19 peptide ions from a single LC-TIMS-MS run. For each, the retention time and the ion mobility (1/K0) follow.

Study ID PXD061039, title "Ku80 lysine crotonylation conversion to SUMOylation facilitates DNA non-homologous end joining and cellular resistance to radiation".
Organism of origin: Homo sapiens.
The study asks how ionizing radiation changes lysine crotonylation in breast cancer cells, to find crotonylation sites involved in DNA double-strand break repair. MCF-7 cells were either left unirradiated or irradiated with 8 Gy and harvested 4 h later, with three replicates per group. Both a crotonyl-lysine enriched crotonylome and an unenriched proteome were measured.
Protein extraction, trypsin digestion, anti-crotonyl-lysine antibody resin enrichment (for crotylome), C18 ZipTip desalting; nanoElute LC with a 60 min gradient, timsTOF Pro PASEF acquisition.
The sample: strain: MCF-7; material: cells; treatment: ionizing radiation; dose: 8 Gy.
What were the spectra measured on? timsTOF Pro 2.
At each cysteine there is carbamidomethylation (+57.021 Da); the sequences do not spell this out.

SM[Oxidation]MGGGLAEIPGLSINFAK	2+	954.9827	73.2	1.179
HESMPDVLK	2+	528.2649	14.1	0.913
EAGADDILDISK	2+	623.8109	37.7	0.929
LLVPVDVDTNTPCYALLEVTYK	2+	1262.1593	80.3	1.350
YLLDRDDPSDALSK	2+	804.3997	29.3	1.058
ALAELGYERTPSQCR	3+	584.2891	26.5	0.800
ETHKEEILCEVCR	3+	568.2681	13.3	0.835
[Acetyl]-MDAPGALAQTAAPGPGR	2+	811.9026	45.8	1.157
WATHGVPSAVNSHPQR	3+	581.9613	8.6	0.901
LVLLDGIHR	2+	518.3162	32.6	0.893
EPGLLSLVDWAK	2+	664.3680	78.6	0.964
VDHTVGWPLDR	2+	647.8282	28.1	0.946
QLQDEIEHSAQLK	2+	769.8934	25.0	1.084
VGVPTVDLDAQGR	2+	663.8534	34.3	0.953
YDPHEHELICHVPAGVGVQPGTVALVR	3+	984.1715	44.5	1.051
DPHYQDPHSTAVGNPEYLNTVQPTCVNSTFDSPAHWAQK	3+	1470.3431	49.2	1.169
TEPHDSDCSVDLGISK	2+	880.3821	17.4	1.076
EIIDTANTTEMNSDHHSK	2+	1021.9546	9.9	1.163
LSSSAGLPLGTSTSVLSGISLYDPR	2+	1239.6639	77.7	1.345